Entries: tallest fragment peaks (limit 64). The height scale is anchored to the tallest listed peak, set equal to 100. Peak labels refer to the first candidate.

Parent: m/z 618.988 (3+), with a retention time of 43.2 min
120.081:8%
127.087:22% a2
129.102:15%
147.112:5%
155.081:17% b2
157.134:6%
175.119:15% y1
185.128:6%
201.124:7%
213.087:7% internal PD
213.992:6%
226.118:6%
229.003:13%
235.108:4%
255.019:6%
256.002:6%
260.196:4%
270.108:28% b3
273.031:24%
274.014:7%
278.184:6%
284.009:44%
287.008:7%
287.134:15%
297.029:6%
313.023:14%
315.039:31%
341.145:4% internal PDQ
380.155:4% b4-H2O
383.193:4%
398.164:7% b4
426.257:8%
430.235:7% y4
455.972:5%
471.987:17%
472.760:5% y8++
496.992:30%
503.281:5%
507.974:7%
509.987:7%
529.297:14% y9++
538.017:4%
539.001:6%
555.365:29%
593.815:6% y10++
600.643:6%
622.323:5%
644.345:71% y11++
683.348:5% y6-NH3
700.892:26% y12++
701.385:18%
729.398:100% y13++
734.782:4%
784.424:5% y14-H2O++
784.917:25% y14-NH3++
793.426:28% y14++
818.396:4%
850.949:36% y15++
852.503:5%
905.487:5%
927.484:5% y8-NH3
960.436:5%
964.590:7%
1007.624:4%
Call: GPDQGITEILMNRPSAR (99%)
PTMs: none | Calculated mass: 1853.9418 Da | Share of listed intensity explained: 50% | Protein's organism: Homo sapiens | Observed mass: 1853.942 Da | Residues whose order the peaks leave open: G1-P2, L10-R13, P14-A16

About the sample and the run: Sample source (organism): Homo sapiens. For these spectra the fragmentation method was HCD.